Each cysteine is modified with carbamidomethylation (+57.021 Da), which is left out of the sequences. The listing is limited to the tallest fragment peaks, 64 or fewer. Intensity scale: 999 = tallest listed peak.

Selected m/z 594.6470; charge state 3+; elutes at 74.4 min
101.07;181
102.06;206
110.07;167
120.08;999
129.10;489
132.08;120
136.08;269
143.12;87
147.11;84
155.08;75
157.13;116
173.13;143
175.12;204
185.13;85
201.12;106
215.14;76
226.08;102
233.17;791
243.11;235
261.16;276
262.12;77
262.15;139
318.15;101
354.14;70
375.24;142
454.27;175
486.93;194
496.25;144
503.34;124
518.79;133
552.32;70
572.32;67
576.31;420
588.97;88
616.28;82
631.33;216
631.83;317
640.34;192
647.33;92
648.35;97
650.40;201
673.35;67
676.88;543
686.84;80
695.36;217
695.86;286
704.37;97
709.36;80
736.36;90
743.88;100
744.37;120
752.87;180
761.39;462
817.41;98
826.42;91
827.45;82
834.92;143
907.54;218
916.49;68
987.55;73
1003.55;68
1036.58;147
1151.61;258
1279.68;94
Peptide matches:
* LFNQQN(deam)EGSIFKISR (confidence 99%)
Calculated mass: 1780.9108 Da; Precursor mass error: +4.7 ppm; Explained intensity: 64%; Bond coverage: 11 of 14; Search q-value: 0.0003
Peak labels: 175.12 is y1; 262.15 is y2; 503.34 is y4; 650.40 is y5; 907.54 is y8; 454.27 is y8^2; 1036.58 is y9; 518.79 is y9^2; 1151.61 is y10; 576.31 is y10^2; 1279.68 is y11; 640.34 is y11^2; 704.37 is y12^2; 761.39 is y13^2; 834.92 is y14^2; 261.16 is b2; 631.33 is b5; 631.83 is y11-NH3^2; 695.36 is y12-H2O^2; 695.86 is y12-NH3^2; 752.87 is y13-NH3^2; 826.42 is y14-NH3^2; 233.17 is a2; 588.97 is parent-NH3^3; 173.13 is int SI-CO; 201.12 is int SI; 243.11 is int NQ; 262.12 is int FN; 101.07 is immonium Q; 102.06 is immonium E; 120.08 is immonium F

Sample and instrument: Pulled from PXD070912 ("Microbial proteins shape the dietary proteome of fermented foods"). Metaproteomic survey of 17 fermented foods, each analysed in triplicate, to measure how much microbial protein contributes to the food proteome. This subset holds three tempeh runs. Experimental condition: material: tempeh; extract: SDS lysate, S-Trap tryptic peptides. Protein cleavage by trypsin. Fragmentation: HCD; instrument: Orbitrap Exploris 480.